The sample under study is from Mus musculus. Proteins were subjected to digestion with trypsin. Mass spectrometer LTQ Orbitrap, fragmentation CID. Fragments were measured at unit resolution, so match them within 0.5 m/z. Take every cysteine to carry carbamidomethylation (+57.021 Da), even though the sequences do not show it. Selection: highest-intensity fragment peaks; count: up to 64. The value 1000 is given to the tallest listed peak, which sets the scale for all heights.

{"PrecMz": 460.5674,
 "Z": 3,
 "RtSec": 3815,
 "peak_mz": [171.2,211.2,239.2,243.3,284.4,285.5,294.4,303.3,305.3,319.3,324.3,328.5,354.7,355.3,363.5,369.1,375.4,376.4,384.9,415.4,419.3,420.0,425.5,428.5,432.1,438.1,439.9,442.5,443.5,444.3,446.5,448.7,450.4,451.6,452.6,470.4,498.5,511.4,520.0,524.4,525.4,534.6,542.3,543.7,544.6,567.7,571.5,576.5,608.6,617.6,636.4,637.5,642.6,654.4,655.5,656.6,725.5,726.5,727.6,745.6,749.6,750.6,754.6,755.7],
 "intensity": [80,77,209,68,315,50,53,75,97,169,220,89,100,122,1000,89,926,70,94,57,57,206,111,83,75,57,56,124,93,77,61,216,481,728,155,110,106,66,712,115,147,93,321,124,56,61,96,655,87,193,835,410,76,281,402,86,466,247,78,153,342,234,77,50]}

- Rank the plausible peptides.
  EVIEAIAECAFK
Confidence in the match: 99%
Alternatives: n/a

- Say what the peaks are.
  - 211.2: b2-18
- 294.4: y2
- 324.3: b3-18
- 328.5: b6^2+
- 363.5: y6^2+
- 420.0: y7^2+
- 428.5: b8^2+
- 520.0: y9^2+
- 524.4: b5-18
- 525.4: y4
- 542.3: b5
- 576.5: y10^2+
- 608.6: b11-18^2+
- 654.4: y5
- 655.5: b6
- 656.6: b6 13C
- 725.5: y6

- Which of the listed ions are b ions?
  b5, b6 and b8.

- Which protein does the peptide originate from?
  1-phosphatidylinositol 4,5-bisphosphate phosphodiesterase beta-1 (Plcb1, Q9Z1B3), residues 390 to 401; it is shared, with other genes numbering 1.

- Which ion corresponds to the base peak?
  The annotation at m/z 363.5 is y6^2+, which stands for the last 6 residues (AECAFK), charge 2+.

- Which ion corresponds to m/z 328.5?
  You are looking at b6^2+ at m/z 328.5, which corresponds to the first 6 residues (EVIEAI), charge 2+.